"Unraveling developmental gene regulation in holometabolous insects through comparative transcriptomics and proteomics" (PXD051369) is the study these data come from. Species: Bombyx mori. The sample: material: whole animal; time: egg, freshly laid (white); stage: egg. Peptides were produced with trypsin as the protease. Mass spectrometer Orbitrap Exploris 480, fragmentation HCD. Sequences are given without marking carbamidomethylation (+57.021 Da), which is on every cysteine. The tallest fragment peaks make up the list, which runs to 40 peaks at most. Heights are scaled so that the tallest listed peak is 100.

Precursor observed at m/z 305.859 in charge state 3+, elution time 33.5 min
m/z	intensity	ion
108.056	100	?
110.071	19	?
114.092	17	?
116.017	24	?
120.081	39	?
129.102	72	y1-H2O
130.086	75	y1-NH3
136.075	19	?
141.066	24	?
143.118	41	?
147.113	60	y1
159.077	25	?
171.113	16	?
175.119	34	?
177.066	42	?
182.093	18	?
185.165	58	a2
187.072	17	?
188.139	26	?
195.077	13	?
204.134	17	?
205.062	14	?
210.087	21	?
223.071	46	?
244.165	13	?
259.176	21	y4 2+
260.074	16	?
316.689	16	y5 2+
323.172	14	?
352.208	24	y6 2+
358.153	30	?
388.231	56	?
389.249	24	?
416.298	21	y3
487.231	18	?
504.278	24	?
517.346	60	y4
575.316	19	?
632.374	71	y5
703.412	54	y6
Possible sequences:
  LVADTIRK (99%)
PTMs: none; Molecular formula: C40H74N12O12; Intensity explained: 40%; Bonds covered: 5 of 7; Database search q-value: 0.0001; Source protein: Receptor expression-enhancing protein (693111, Q2F5K7); Location: 166-173; Protein's organism: Bombyx mori; Precursor neutral mass: 914.555 Da; Stretches of unproven order: L1-V2, I6-R7